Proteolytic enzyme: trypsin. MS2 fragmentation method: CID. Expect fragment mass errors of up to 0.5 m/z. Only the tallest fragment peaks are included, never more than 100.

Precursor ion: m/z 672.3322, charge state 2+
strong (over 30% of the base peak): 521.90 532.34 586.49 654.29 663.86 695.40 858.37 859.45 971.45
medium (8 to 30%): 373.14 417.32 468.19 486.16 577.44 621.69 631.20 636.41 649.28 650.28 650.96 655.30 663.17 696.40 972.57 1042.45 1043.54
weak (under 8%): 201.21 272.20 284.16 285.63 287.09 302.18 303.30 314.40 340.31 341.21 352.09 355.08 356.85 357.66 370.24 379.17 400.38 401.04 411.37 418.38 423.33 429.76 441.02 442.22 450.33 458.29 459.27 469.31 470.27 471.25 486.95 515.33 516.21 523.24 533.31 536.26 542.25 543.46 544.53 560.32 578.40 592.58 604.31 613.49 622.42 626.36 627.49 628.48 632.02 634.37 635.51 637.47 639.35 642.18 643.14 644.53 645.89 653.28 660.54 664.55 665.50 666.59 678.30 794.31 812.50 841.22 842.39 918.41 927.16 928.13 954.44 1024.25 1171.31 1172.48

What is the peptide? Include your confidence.
1. TAEALYYDNKR | 99%

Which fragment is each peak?
m/z 284.16: b3-H2O
m/z 302.18: b3
m/z 355.08: b4-H2O
m/z 373.14: b4
m/z 417.32: y3
m/z 418.38: y3 isotope
m/z 468.19: b5-H2O
m/z 469.31: b5-H2O isotope
m/z 486.16: b5
m/z 521.90: y8++
m/z 532.34: y4
m/z 533.31: y4 isotope
m/z 577.44: y9-H2O++
m/z 586.49: y9++
m/z 621.69: y10++
m/z 631.20: b6-H2O
m/z 632.02: b6-H2O isotope
m/z 649.28: b6
m/z 663.17: prec-H2O++
m/z 678.30: y5-NH3
m/z 695.40: y5
m/z 696.40: y5 isotope
m/z 794.31: b7-H2O
m/z 812.50: b7
m/z 858.37: y6
m/z 859.45: y6 isotope
m/z 954.44: y7-NH3
m/z 971.45: y7
m/z 972.57: y7 isotope
m/z 1042.45: y8
m/z 1043.54: y8 isotope

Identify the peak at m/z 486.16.
Assignment for m/z 486.16: b5, i.e. the first 5 residues (TAEAL), charge 1+.

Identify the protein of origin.
Glycogen synthase (glgA, A0A1M5X2V7, Butyrivibrio fibrisolvens), residues 439 to 449.

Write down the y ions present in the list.
y3, y4, y5, y6, y7, y8, y9 and y10.